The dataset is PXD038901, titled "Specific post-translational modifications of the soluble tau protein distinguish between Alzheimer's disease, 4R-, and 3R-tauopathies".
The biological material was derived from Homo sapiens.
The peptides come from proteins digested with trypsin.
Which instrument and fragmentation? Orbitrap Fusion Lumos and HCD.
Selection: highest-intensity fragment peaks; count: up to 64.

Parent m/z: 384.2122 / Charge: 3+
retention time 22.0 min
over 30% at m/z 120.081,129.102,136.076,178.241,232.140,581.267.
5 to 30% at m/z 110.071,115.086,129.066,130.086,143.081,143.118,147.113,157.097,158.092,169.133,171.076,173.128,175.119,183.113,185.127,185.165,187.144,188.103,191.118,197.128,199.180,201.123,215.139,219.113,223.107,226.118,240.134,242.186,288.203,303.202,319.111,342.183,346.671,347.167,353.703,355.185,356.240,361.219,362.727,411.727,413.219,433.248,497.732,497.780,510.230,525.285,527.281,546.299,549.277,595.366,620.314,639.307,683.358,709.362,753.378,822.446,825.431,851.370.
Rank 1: NTILKAYDGR (0.99)
Elemental formula: C50H83N15O16; Mass error: +0.5 ppm; Share of listed intensity explained: 31%; Backbone bonds with an ion: 7 of 9; Precursor neutral mass: 1149.615 Da
Fragment matches:
| m/z | ion |
|---|---|
| 136.076 | immonium Y |
| 158.092 | y1-NH3 |
| 175.119 | y1 |
| 188.103 | a2 |
| 232.140 | y2 |
| 346.671 | y6-NH3++ |
| 347.167 | y3 |
| 355.185 | y6++ |
| 411.727 | y7++ |
| 510.230 | y4 |
| 581.267 | y5 |
| 709.362 | y6 |
| 822.446 | y7 |